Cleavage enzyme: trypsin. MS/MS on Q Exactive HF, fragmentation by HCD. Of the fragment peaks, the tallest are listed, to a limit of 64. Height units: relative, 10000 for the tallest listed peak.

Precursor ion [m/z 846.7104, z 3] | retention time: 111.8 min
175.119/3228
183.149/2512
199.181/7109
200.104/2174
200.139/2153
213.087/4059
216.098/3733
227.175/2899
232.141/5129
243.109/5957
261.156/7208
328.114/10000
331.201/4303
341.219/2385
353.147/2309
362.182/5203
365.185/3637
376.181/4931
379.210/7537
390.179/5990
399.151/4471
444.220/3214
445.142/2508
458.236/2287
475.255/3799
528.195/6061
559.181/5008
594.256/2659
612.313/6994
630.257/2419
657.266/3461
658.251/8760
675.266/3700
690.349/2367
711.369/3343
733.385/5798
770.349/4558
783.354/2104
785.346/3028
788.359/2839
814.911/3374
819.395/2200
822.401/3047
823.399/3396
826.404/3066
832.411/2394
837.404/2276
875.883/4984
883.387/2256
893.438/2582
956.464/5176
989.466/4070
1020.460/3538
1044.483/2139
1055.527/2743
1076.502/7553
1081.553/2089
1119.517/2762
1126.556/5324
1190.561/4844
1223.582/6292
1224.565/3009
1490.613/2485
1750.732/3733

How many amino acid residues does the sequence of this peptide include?
Number of residues: 22.

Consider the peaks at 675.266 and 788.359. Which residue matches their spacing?
The distance between the peaks is 113.093, which fits the residue mass of leucine or isoleucine (L/I), 113.084.

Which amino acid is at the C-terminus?
The residue is lysine (K).

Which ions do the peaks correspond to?
261.156 [y2], 328.114 [internal PDD], 376.181 [y3], 399.151 [internal PDDA], 445.142 [b4-NH3], 475.255 [y4], 528.195 [internal PDDAE], 559.181 [b5-NH3], 612.313 [y5], 657.266 [b6-H2O], 658.251 [b6-NH3], 675.266 [b6], 711.369 [y6], 770.349 [b7-H2O], 788.359 [b7], 826.404 [y7], 875.883 [y15++], 989.466 [y8], 1076.502 [y9], 1223.582 [y10], 1750.732 [y15]

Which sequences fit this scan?
- QEGM[Oxidation]NVIPDDAEFSYDVHVDNK - secure, 99%

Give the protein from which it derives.
Mitochondrial Ribosomal Protein, Large (mrpl-20, Q9NAG2, Caenorhabditis elegans), residues 137 to 158.

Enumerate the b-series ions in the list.
b6 and b7.

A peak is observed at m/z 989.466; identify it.
m/z 989.466 is labelled y8, which refers to the last 8 residues (YDVHVDNK), charge 1+.

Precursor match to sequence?
Theory gives m/z 846.7078; the error is then +3.0 ppm.